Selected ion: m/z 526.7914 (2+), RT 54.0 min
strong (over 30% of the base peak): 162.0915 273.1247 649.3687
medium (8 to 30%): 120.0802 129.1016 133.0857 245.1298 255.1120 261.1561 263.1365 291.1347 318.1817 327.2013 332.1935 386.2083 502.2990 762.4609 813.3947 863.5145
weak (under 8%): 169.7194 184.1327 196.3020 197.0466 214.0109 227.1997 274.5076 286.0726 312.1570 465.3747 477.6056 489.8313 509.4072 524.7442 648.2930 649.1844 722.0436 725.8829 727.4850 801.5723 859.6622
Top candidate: [Acetyl]-FTLFGIANK 99%
Mods: acetylation on the N-terminus
Monoisotopic mass: 1051.5702 Da
Precursor error: -1.9 ppm
Protein match: Tenascin-X (TNXB, P22105)
Location: 1225-1233
Precursor neutral mass: 1051.568 Da
Order not fixed by the main ion series: F1-T2, G5-I6, N8-K9
Fragment annotation:
| m/z | ion |
|---|---|
| 120.0802 | immonium F |
| 129.1016 | y1-H2O |
| 162.0915 | a1 |
| 261.1561 | y2 |
| 263.1365 | a2 |
| 273.1247 | b2-H2O |
| 291.1347 | b2 |
| 318.1817 | LFG internal |
| 332.1935 | y3 |
| 386.2083 | b3-H2O |
| 502.2990 | y5 |
| 649.3687 | y6 |

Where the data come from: Sample: Homo sapiens. Cleavage enzyme: trypsin. The fragments were produced by HCD.